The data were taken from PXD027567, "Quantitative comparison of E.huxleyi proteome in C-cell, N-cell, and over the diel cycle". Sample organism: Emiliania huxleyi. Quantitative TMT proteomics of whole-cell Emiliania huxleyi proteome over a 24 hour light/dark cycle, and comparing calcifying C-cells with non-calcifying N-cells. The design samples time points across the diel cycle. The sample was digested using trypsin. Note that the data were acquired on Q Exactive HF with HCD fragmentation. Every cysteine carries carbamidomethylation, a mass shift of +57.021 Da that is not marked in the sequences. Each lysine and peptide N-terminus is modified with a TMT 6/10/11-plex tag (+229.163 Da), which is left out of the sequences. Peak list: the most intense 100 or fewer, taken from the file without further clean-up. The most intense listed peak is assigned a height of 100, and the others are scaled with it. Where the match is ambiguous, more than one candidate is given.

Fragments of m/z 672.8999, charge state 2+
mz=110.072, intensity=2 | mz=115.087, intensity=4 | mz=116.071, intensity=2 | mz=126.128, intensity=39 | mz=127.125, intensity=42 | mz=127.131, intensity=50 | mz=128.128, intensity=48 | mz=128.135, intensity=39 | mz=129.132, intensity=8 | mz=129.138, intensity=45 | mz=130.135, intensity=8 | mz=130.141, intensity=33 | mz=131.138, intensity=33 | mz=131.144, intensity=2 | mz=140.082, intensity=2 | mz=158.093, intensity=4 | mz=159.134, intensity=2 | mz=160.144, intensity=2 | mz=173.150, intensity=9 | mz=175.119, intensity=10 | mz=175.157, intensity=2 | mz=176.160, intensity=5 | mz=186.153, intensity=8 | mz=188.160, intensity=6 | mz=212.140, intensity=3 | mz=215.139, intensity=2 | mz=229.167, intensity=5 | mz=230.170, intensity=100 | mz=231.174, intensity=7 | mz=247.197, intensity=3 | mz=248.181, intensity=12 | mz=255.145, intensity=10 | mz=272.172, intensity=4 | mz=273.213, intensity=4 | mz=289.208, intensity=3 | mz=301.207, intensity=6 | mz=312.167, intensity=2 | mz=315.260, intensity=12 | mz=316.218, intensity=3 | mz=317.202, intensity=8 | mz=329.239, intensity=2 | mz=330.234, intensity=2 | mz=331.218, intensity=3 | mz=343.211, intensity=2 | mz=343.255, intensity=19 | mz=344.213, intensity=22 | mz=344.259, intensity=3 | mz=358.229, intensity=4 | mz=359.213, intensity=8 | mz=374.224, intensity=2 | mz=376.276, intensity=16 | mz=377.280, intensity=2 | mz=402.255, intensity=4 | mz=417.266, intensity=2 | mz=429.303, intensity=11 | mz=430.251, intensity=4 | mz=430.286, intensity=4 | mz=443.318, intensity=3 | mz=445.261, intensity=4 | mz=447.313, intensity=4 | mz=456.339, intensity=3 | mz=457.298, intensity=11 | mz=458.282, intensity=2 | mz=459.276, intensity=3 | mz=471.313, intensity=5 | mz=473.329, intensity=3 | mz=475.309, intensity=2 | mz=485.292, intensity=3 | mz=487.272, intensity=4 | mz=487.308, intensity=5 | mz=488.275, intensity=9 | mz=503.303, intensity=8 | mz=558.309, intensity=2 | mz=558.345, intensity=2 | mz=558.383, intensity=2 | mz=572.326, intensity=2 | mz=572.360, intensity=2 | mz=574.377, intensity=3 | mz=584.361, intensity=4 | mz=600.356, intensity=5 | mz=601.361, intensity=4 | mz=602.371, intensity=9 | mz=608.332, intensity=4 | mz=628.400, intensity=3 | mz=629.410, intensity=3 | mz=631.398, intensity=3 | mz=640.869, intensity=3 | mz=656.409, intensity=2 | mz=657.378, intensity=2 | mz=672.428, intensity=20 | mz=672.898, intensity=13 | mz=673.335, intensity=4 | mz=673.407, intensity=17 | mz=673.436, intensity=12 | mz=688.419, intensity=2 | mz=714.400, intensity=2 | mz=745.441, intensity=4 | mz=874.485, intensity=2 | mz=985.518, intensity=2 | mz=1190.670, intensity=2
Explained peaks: 376.28 is y1 +K | 447.31 is y2 +A | 631.40 is y4 +PS | 688.42 is y5 +G | 745.44 is y6 +G | 874.49 is y7 +E | 343.26 is b1 +L | 471.31 is b2 +Q | 600.36 is b3 +E | 657.38 is b4 +G | 714.40 is b5 +G | 429.30 is y2-H2O | 430.29 is y2-NH3 | 985.52 is y8-NH3 | 315.26 is a1 | 443.32 is a2 | 572.36 is a3 | 672.90 is p++ | 230.17 is whole tag | 126.13 is reporter | 127.13 is reporter | 127.13 is reporter | 128.13 is reporter | 128.14 is reporter | 129.13 is reporter | 129.14 is reporter | 130.14 is reporter | 130.14 is reporter | 131.14 is reporter | 131.14 is reporter | 231.17 is whole tag 13C | 344.26 is b1 13C | 377.28 is y1 13C | 601.36 is b3 13C
Likeliest peptide: LQEGGPSAK 99%
Formula: C53[13C]8H103N13[15N]2O18
Neutral mass: 1343.785 Da
Residues whose order the peaks leave open: P6-S7